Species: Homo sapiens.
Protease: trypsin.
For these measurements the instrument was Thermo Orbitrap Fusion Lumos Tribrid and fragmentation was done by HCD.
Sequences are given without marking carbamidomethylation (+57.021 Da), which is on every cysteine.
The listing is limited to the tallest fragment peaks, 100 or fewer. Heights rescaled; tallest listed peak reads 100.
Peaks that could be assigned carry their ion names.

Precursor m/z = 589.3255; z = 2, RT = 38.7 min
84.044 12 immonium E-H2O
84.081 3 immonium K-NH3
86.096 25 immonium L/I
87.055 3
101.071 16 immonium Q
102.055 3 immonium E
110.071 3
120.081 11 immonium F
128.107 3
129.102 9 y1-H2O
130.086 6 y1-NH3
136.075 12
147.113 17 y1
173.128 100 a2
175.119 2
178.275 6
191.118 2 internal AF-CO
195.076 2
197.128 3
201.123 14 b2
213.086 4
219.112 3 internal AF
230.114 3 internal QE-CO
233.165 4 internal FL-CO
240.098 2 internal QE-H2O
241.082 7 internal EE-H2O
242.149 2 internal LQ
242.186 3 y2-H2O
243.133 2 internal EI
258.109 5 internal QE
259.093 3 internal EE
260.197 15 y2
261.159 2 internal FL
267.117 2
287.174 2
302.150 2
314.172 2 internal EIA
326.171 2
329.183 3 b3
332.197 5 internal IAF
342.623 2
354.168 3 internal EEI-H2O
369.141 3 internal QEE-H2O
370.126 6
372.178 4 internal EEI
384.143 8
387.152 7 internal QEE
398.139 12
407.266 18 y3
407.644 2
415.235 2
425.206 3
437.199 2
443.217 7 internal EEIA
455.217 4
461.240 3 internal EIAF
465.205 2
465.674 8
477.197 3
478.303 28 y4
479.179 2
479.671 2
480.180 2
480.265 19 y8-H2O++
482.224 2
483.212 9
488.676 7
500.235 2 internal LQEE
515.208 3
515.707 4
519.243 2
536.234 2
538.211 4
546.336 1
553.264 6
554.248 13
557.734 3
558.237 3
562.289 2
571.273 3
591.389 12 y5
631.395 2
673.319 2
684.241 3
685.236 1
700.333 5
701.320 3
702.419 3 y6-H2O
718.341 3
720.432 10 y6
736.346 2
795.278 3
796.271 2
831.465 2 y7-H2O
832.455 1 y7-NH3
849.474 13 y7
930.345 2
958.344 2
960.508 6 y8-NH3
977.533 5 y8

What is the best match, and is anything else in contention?
SLQEEIAFLK
Assignment confidence: confident, 99%